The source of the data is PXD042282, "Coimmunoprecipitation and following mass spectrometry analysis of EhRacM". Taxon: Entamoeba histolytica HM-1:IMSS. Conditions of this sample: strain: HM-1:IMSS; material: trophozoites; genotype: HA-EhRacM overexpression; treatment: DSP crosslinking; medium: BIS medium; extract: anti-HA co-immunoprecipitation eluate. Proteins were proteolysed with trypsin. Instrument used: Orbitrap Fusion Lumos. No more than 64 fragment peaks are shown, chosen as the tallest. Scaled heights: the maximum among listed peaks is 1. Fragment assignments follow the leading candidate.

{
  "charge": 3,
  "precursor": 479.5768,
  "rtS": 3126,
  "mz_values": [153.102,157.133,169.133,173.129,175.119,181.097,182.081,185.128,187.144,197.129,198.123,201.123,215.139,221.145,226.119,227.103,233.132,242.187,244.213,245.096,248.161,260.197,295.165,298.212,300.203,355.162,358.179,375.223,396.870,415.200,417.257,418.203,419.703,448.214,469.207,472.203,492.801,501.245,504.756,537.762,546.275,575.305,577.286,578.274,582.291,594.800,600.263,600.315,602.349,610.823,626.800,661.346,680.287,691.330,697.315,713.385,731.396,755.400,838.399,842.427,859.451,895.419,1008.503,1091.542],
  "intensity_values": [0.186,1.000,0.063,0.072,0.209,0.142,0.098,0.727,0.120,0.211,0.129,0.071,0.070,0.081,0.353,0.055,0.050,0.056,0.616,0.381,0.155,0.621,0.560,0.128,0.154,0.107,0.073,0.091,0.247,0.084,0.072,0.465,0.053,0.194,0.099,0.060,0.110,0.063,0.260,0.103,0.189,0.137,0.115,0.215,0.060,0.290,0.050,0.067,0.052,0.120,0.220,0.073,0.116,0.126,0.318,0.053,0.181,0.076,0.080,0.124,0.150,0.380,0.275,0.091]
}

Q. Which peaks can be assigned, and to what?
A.
157.133  a2
185.128  b2
418.203  y10³⁺
895.419  y7
594.800  y10-CH4SO²⁺
1008.503  y8
504.756  y8²⁺
626.800  y10²⁺
578.274  y9²⁺
175.119  y1
448.214  y7²⁺
546.275  y9-CH4SO²⁺
691.330  y5
842.427  b8-H2O
577.286  y4
1091.542  y9-CH4SO
415.200  internal PM(ox)LG
838.399  y6
358.179  internal LPM(ox)
417.257  y3
419.703  y6²⁺

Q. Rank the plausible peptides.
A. ALPM(ox)LGFNC(cam)NKR
Match confidence: 0.99
Lower-ranked matches: none in contention